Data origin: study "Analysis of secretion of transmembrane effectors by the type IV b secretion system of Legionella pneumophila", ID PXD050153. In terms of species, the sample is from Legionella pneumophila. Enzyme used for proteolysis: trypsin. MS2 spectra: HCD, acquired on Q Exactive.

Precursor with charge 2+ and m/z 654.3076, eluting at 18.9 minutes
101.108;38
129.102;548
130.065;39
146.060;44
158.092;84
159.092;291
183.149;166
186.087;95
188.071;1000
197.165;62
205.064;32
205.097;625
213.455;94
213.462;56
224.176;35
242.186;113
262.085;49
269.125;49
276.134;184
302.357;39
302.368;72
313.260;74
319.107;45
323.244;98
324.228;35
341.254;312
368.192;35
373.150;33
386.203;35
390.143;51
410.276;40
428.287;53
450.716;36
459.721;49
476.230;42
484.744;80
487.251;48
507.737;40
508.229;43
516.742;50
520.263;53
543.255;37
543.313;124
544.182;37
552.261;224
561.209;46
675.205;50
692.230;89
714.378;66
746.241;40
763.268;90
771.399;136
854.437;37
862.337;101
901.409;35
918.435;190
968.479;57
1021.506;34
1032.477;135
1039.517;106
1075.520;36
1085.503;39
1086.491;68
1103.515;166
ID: KIVSDGNGM[Oxidation]NAW
Probability correct: 99%
Runners-up: none found
PTMs: oxidation on M9
Monoisotopic mass: 1306.5976 Da
Precursor mass error: +2.3 ppm
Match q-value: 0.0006
Protein's organism: Gallus gallus
Order not shown by the fragments: K1-I2, G6-N7
Fragment assignments: {"a1+": 101.108, "internal NA-CO": 158.092, "Imm-W": 159.092, "internal NA": 186.087, "internal GM[Oxidation]": 205.064, "y1+": 205.097, "b2-H2O+": 224.176, "b2+": 242.186, "internal M[Oxidation]N": 262.085, "y2+": 276.134, "a3+": 313.260, "internal NGM[Oxidation]": 319.107, "b3-H2O+": 323.244, "b3-NH3+": 324.228, "b3+": 341.254, "y3-NH3+": 373.150, "b8++": 386.203, "internal GM[Oxidation]NA": 390.143, "b4-H2O+": 410.276, "b4+": 428.287, "b9-H2O++": 450.716, "b9++": 459.721, "b10-H2O++": 507.737, "b10-NH3++": 508.229, "b10++": 516.742, "b11-H2O++": 543.255, "b5+": 543.313, "b11++": 552.261, "b7+": 714.378, "b8+": 771.399, "b9-CH4SO+": 854.437, "b9-NH3+": 901.409, "b9+": 918.435, "b10-CH4SO+": 968.479, "b10+": 1032.477, "b11-CH4SO+": 1039.517, "a11+": 1075.520, "b11-H2O+": 1085.503, "b11-NH3+": 1086.491, "b11+": 1103.515}